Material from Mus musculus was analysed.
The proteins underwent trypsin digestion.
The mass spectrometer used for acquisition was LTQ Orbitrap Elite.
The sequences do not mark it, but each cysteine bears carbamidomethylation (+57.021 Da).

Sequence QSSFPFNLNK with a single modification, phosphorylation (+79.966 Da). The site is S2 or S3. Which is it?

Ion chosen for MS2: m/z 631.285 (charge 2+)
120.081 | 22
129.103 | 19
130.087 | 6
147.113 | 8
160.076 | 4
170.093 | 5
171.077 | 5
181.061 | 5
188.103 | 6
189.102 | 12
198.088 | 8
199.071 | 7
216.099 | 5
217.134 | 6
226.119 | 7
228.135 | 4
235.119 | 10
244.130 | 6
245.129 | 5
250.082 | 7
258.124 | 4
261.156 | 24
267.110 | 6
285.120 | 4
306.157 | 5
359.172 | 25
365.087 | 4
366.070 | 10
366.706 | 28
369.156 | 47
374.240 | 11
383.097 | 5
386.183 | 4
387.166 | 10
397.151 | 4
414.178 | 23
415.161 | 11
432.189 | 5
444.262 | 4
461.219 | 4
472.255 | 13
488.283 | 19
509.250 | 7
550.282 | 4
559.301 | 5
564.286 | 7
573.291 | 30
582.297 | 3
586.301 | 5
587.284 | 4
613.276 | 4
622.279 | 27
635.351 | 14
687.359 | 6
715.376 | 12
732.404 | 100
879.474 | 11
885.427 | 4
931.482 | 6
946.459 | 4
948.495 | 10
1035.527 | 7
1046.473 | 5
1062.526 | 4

It sits on S3: QSS[Phospho]FPFNLNK. Looking at b(2) at 216.099 and y(8) at 1046.473, the match is with S3, not with S2.

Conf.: secure
Interpreted peaks: imm(F) at 120.08, y(1)-H2O at 129.10, y(1)-NH3 at 130.09, y(1) at 147.11, a(2) at 188.10, b(2)-H2O at 198.09, b(2)-NH3 at 199.07, b(2) at 216.10, int. FP-CO at 217.13, int. NL at 228.14, y(2)-NH3 at 244.13, int. FP at 245.13, y(2) at 261.16, b(3)-H3PO4 at 285.12, int. PFN at 359.17, b(3)-H2O at 365.09, b(3)-NH3 at 366.07, y(6)++ at 366.71, y(3) at 374.24, b(3) at 383.10, b(4)-H3PO4 at 432.19, int. PFNL at 472.26, y(4) at 488.28, prec-H3PO4++ at 582.30, int. PFNLN at 586.30, prec-H2O++ at 622.28, y(5) at 635.35, y(6)-NH3 at 715.38, y(6) at 732.40, y(7) at 879.47, y(8)-H3PO4 at 948.50, y(9)-H3PO4 at 1035.53, y(8) at 1046.47